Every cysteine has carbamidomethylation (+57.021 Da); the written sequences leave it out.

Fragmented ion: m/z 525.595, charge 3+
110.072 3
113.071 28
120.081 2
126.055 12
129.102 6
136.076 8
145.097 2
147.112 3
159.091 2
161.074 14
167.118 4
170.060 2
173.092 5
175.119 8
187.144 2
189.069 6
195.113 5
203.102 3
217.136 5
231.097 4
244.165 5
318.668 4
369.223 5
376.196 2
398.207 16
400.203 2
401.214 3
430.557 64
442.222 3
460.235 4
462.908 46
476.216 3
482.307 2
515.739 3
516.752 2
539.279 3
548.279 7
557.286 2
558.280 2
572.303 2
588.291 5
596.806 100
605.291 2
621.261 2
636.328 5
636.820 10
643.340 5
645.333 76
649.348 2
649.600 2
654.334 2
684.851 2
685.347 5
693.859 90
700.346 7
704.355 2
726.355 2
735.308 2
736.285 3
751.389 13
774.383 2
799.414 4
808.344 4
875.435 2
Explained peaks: 161.074 a_2, 167.118 int PP-CO, 175.119 y_1, 189.069 b_2, 195.113 int PP, 376.196 y_7^2, 430.557 y_12^3, 442.222 y_4-H2O, 460.235 y_4, 462.908 y_13^3, 548.279 y_10^2, 557.286 y_5, 558.280 b_11^2, 588.291 y_11-NH3^2, 596.806 y_11^2, 636.328 int PPPGMR, 636.820 y_12-NH3^2, 645.333 y_12^2, 654.334 y_6, 685.347 y_13-NH3^2, 693.859 y_13^2, 751.389 y_7
First choice: GMPPPGMRPPPPGMR (prob. 99%)
Intensity explained: 73% | Backbone bonds with an ion: 9 of 14 | Source protein: Small nuclear ribonucleoprotein-associated proteins B and B' (SNRPB, P14678) | Order taken from the database: G1-M2, G6-R8, P12-M14

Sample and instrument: The analysed material came from Homo sapiens. Tandem mass spectra were obtained by HCD.